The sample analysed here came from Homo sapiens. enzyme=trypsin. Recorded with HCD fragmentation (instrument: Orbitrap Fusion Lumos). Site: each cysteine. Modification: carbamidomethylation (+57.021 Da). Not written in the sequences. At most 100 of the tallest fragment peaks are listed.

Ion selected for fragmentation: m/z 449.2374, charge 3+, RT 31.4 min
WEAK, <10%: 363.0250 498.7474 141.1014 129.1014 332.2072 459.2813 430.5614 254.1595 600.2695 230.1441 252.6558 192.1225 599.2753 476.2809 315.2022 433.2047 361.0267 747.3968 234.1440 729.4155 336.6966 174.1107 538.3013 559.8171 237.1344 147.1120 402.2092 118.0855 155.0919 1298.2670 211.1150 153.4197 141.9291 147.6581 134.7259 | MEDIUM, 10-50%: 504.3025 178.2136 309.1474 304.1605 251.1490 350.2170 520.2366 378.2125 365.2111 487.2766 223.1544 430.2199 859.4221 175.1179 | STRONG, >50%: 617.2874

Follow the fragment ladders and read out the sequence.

For precursor m/z 449.2374 and charge 3+: neutral mass 1344.690 Da.

Reading from the C-terminal end, the y series starts at water plus a proton (19.018):
y1 175.1179: +156.1001 = R
y2 304.1605: +129.0426 = E
y3 433.2047: +129.0442 = E
y4 520.2366: +87.0319 = S
y5 617.2874: +97.0508 = P
y ion 859.4221: +242.1347 = a gap that could be E + L/I, or K + N
Whole peptide (MH+) minus the last y ion: 486.28 = a stretch that the mass alone does not identify

b ladder from the N-terminus, baseline proton = 1.007:
b2 251.1490: +250.1417 = a gap that could be H + L/I
b3 350.2170: +99.0680 = V
b4 487.2766: +137.0596 = H
b ion 729.4155: +242.1389 = a gap that could be E + L/I, or K + N

Together the steps give [250.1417]VH[242.1389]PSEER, with each open stretch written as its mass.

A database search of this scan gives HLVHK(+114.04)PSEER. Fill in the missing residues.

- HL: calculated 250.143, observed 250.1417
- K(+114.04): calculated 242.138, observed 242.1389
The peptide's calculated mass is 1344.690 Da.

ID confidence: 99%
Interpreted peaks:
- y1, 175.1179
- a2, 223.1544
- int. VH, 237.1344
- b2, 251.1490
- y2, 304.1605
- y5++, 309.1474
- b3-H2O, 332.2072
- b3, 350.2170
- b5++, 365.2111
- y6++, 430.2199
- y3, 433.2047
- a4, 459.2813
- b4, 487.2766
- y7++, 498.7474
- y4, 520.2366
- y5-H2O, 599.2753
- y5-NH3, 600.2695
- y5, 617.2874
- b5, 729.4155
- y6, 859.4221